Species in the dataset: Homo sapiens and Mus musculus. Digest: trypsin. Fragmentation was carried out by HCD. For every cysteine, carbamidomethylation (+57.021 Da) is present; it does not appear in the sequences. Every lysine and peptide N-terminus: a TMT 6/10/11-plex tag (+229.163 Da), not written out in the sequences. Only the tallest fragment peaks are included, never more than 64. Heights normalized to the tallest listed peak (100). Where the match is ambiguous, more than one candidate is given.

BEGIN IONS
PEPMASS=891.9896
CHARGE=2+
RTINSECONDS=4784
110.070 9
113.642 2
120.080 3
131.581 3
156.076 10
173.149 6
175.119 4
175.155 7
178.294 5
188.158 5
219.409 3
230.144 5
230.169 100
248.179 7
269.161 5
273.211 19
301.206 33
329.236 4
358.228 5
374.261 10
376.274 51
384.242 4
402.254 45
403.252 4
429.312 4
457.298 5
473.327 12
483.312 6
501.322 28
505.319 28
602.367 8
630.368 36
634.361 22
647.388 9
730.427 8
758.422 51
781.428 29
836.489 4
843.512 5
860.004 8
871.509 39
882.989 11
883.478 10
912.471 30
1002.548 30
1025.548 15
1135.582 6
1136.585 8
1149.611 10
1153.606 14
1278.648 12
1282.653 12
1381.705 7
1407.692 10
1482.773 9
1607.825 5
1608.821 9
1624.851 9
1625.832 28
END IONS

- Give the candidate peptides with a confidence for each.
  ATVEQLMFEEK
Assignment confidence: 99%

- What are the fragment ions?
    376.274 y1
  505.319 y2
  634.361 y3
  781.428 y4
  912.471 y5
  1025.548 y6
  1153.606 y7
  1282.653 y8
  1381.705 y9
  1482.773 y10
  301.206 b1
  402.254 b2
  501.322 b3
  630.368 b4
  758.422 b5
  871.509 b6
  1002.548 b7
  1149.611 b8
  1278.648 b9
  1407.692 b10
  1135.582 y7-H2O
  1136.585 y7-NH3
  384.242 b2-H2O
  483.312 b3-H2O
  273.211 a1
  374.261 a2
  473.327 a3
  602.367 a4
  730.427 a5
  843.512 a6
  882.989 precursor-H2O++
  883.478 precursor-NH3++
  120.080 imm. F
  230.169 intact tag

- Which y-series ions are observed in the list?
  y1, y2, y3, y4, y5, y6, y7, y8, y9 and y10.

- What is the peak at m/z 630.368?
  Assignment for m/z 630.368: b4, i.e. the first 4 residues (ATVE), charge 1+.

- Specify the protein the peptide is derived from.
  Rab GTPase-binding effector protein 1 (RABEP1, Q15276, Homo sapiens), residues 791 to 801 (not unique: other genes encoding it, 1).